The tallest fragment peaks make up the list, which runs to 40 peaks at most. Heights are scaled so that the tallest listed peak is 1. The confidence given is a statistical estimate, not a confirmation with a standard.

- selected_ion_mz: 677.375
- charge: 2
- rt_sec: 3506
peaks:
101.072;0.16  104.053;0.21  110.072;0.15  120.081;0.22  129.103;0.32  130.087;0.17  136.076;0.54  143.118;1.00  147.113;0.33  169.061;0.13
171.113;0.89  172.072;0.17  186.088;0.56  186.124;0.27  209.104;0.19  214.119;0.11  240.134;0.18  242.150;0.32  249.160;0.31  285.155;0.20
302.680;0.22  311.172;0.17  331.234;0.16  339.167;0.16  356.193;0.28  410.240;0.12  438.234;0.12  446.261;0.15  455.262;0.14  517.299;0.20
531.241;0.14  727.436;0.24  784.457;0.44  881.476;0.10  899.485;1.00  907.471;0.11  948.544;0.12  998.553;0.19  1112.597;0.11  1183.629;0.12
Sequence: AVANVN[Deamidated]GPIADALK
Match confidence: 0.99
Other contenders: none close
Modified residues: deamidation on N6
Chemical formula: C59H100N16O20
Matched intensity: 71%
Observed mass: 1352.735 Da
Fragment matches:
m/z 129.103: y1-H2O
m/z 130.087: y1-NH3
m/z 143.118: a2
m/z 147.113: y1
m/z 171.113: b2
m/z 186.088: internal AN
m/z 186.124: internal NV-CO
m/z 214.119: internal NV
m/z 242.150: b3
m/z 285.155: internal VAN
m/z 331.234: y3
m/z 339.167: b4-NH3
m/z 356.193: b4
m/z 438.234: b5-NH3
m/z 446.261: y4
m/z 455.262: b5
m/z 517.299: y5
m/z 727.436: y7
m/z 784.457: y8
m/z 881.476: y9-H2O
m/z 899.485: y9
m/z 998.553: y10
m/z 1112.597: y11
m/z 1183.629: y12

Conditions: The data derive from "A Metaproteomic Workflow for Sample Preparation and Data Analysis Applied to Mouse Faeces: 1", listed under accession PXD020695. Experimental condition: organism: mouse gut metagenome; material: faeces. The proteins were cleaved with trypsin. Fragmentation was carried out by HCD, with Q Exactive HF as the instrument.